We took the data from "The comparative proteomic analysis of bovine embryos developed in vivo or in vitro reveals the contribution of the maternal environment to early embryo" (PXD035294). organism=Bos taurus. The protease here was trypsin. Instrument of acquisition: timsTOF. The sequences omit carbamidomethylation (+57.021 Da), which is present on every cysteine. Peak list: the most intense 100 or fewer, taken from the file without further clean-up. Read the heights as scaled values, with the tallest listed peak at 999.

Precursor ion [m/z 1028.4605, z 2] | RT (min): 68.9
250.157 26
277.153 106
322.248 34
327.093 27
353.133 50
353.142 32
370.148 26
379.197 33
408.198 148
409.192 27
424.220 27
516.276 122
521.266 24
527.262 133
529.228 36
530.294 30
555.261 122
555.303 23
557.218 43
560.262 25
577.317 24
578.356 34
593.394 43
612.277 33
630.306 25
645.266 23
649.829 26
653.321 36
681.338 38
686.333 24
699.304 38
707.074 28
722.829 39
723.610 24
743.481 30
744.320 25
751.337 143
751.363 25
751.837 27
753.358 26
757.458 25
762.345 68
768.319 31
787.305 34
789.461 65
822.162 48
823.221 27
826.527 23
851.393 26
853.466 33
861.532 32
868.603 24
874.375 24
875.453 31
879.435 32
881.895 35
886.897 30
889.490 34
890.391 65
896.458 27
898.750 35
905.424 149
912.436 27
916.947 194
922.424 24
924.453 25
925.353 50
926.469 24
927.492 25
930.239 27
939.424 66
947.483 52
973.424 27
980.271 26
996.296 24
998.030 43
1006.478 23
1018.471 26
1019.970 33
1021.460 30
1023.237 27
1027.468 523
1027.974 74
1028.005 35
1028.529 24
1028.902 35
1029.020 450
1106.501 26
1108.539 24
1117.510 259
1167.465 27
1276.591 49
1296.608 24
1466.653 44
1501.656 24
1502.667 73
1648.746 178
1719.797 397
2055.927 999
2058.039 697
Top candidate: IYMFPEGTPDPEYPGNTK
ID confidence: 0.90
PTMs: none
Molecular formula: C94H134N20O30S
Monoisotopic mass: 2054.9295 Da
Mass error: -11.2 ppm
Share of listed intensity explained: 35%
Precursor neutral mass: 2054.906 Da
Order taken from the database: I1-Y2, P5-T8, P9-D10, P11-Y13, P14-K18
Peak identities: 277.153 = b(2)+ | 408.198 = b(3)+ | 516.276 = y(5)+ | 527.262 = a(4)+ | 555.261 = b(4)+ | 751.337 = y(14)++ | 751.837 = y(14)++ iso1 | 881.895 = y(16)-NH3++ | 890.391 = y(16)++ | 905.424 = y(8)+ | 939.424 = b(8)+ | 1018.471 = b(9)-H2O+ | 1019.970 = precursor-NH3++ | 1117.510 = y(10)+ | 1501.656 = y(14)+ | 1648.746 = y(15)+ | 2055.927 = precursor+